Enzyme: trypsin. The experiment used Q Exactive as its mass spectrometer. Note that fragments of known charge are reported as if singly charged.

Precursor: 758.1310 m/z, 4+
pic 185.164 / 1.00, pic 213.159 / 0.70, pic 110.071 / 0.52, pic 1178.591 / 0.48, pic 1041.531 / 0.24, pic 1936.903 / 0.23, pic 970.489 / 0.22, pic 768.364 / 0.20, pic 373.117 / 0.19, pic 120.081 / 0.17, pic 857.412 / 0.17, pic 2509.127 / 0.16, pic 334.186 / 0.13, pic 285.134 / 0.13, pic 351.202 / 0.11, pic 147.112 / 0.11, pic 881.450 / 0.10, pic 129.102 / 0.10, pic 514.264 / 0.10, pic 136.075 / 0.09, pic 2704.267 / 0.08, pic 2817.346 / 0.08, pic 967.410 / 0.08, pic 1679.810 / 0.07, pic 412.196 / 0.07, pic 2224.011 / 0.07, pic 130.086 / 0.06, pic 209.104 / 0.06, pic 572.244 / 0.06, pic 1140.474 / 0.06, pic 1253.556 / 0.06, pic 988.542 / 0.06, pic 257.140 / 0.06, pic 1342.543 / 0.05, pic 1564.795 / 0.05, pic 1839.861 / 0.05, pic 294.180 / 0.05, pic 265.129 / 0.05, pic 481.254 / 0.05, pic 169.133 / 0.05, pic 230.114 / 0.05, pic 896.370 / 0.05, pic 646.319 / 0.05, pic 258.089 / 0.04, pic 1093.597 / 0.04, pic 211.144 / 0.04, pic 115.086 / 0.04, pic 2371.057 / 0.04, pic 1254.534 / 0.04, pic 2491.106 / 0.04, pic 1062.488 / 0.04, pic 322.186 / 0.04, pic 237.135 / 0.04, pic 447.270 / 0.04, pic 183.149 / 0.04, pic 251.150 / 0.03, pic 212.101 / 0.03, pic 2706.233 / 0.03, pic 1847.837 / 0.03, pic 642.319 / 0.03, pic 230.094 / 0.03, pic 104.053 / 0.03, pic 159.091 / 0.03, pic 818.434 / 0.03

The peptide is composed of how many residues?
It has 27 residues.

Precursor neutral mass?
A neutral mass of 3028.495 Da follows from (m/z − 1.00728) × 4.

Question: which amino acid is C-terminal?
Lysine [K].

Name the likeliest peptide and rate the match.
IVIPVHFTGEPC(+57.02)DMAAIHALSQQYGFK (confidence 0.99)

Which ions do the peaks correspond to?
104.053 -> Imm-M | 110.071 -> Imm-H | 120.081 -> Imm-F | 129.102 -> y(1)-H2O | 130.086 -> y(1)-NH3 | 136.075 -> Imm-Y | 147.112 -> y(1) | 183.149 -> internal IP-CO | 185.164 -> a(2) | 209.104 -> internal HA | 211.144 -> internal IP | 213.159 -> b(2) | 230.094 -> internal PC(+57.02)-CO | 237.135 -> internal VH | 251.150 -> internal IH | 257.140 -> internal HF-CO | 258.089 -> internal PC(+57.02) | 285.134 -> internal HF | 294.180 -> y(2) | 322.186 -> internal AIH | 334.186 -> internal PVH | 351.202 -> y(3) | 373.117 -> internal PC(+57.02)D | 447.270 -> internal IPVH | 481.254 -> internal PVHF | 514.264 -> y(4) | 642.319 -> y(5) | 857.412 -> y(7) | 970.489 -> y(8) | 1041.531 -> y(9) | 1093.597 -> b(10) | 1178.591 -> y(10) | 1564.795 -> y(14) | 1679.810 -> y(15) | 1839.861 -> y(16) | 1936.903 -> y(17) | 2224.011 -> y(20) | 2371.057 -> y(21) | 2491.106 -> y(22)-NH3 | 2704.267 -> y(24) | 2817.346 -> y(25)

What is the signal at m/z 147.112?
For m/z 147.112, the assignment is y(1): the last residue (K), charge 1+.